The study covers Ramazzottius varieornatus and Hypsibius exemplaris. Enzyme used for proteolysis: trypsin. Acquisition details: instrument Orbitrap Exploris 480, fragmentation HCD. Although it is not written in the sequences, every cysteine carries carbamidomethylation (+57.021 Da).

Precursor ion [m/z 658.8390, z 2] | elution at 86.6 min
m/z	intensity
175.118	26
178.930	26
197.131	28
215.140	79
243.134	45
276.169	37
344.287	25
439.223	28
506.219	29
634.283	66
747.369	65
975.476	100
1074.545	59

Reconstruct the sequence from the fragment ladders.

The neutral mass is 1315.663 Da for the 2+ precursor at m/z 658.8390.

y series, C-terminal residue first, counted from water plus a proton (19.018):
y1 175.118: +156.100 = R
y2 276.169: +101.051 = T
y4 506.219: +230.050 = maybe D + D
y5 634.283: +128.064 = Q
y6 747.369: +113.086 = L/I
y8 975.476: +228.107 = a gap that could be D + L/I, or E + V, or M + P
y9 1074.545: +99.069 = V
Last y ion to whole peptide (MH+): 242.13 = a gap that could be E + L/I, or K + N

From these steps alone: [gap 242.13]V[gap 228.107]LQ[gap 230.050]TR. Read L as L or I.

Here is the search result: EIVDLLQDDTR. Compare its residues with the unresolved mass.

EI accounts for the 242.13 gap (calc. 242.127).
DL accounts for the 228.107 gap (calc. 228.111).
DD accounts for the 230.050 gap (calc. 230.054).
Its calculated mass is 1315.662 Da, and the precursor gives 1315.663.

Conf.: 0.99
Peak identities:
- 975.476: y8
- 215.140: a2
- 634.283: y5
- 747.369: y6
- 1074.545: y9
- 243.134: b2
- 276.169: y2
- 506.219: y4
- 439.223: b4-H2O
- 175.118: y1